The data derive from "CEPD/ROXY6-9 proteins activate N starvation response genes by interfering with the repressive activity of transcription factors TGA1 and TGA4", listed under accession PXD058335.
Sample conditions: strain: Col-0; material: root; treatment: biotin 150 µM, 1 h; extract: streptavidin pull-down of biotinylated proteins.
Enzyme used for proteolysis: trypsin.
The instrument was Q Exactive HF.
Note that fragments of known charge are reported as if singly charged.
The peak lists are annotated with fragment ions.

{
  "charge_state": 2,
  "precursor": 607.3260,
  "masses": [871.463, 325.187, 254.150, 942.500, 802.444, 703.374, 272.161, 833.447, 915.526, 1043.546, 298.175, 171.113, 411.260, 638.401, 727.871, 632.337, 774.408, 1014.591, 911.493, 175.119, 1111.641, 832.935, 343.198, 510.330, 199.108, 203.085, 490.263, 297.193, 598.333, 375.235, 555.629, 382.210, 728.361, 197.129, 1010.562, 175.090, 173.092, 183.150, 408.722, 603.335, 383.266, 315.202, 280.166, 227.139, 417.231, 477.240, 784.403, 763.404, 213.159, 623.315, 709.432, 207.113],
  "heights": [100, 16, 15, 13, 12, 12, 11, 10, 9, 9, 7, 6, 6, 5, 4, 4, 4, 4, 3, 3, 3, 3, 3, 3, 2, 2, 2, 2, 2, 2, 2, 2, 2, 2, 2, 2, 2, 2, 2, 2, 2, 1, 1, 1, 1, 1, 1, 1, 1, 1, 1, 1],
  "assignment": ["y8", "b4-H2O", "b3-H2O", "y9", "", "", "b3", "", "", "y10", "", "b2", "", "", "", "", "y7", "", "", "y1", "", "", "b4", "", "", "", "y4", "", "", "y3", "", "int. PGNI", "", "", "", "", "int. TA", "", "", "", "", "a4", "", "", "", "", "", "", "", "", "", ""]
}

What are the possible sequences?
GITAPGNIDSLR
Reliability: 99%
Not ruled out: none

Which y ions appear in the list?
y1, y3, y4, y7, y8, y9 and y10.

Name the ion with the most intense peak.
The peak at m/z 871.463 is assigned to y8, which represents the last 8 residues (PGNIDSLR), charge 1+.

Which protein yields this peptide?
Protein NEDD1 (NEDD1, B3H5K9), residues 607 to 618; number of other genes with the same peptide: 3.

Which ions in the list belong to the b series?
b2, b3 and b4.